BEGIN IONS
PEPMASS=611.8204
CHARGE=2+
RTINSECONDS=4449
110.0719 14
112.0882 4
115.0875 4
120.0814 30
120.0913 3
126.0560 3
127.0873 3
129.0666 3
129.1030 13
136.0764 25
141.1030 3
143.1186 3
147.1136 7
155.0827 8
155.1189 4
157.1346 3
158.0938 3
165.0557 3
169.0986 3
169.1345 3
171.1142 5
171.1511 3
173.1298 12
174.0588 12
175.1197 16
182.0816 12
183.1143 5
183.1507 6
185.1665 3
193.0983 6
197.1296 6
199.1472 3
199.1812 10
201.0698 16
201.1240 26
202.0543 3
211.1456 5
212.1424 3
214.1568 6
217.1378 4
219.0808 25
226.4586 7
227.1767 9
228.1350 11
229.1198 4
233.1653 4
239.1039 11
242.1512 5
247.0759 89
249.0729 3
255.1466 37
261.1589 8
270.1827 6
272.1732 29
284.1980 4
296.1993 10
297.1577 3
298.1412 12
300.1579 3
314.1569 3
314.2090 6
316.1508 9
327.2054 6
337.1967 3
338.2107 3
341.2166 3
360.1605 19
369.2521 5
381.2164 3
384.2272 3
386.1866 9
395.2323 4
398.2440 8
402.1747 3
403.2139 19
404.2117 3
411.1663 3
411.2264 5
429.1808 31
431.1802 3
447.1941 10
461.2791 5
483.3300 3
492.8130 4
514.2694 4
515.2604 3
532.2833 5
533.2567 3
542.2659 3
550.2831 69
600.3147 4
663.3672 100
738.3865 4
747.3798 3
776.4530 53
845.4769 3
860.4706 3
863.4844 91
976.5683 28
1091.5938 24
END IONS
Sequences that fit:
- MDLSIIFMPR, firm
Modifications: none
Formula: C55H91N13O14S2
Precursor error: +1.0 ppm
Intensity explained: 70%
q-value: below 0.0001
Observed mass: 1221.626 Da
Ions assigned: 112.0882: Imm-R-NH3; 120.0814: Imm-F; 158.0938: y1-NH3; 173.1298: LS-CO internal; 175.1197: y1; 183.1143: LS-H2O internal; 199.1812: II-CO internal; 201.1240: LS internal; 219.0808: a2; 227.1767: II internal; 229.1198: DL internal; 233.1653: IF-CO internal; 247.0759: b2; 255.1466: y2-NH3; 261.1589: IF internal; 272.1732: y2; 296.1993: LSI-H2O internal; 298.1412: DLS-H2O internal; 314.2090: LSI internal; 316.1508: DLS internal; 360.1605: b3; 386.1866: y3-NH3; 403.2139: y3; 429.1808: b4-H2O; 447.1941: b4; 461.2791: SIIF internal; 533.2567: y4-NH3; 542.2659: b5-H2O; 550.2831: y4; 663.3672: y5; 776.4530: y6; 845.4769: y7-H2O; 863.4844: y7; 976.5683: y8; 1091.5938: y9

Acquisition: The sample was digested using trypsin. Fragmentation was done with HCD.